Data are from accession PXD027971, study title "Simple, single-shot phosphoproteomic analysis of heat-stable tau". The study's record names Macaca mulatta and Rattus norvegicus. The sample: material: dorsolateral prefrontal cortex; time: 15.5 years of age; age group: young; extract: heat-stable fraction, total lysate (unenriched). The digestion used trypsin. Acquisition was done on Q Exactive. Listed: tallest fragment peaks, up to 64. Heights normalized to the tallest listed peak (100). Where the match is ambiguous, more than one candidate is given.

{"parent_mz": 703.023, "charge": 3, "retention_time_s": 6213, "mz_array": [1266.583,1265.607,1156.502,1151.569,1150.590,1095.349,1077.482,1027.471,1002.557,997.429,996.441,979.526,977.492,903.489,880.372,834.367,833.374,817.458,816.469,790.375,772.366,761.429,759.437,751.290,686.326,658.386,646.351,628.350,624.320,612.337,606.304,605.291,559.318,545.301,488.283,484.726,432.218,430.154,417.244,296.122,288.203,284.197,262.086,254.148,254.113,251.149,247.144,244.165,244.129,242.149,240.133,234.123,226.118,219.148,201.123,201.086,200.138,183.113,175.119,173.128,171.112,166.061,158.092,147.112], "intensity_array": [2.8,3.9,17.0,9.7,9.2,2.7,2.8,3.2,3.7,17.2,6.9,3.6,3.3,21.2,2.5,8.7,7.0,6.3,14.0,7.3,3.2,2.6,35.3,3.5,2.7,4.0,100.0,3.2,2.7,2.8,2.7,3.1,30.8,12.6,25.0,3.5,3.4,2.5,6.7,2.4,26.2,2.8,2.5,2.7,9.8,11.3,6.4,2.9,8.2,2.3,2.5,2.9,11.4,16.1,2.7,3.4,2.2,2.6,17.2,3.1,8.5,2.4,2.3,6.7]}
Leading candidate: unassigned
Measured neutral mass: 2106.047 Da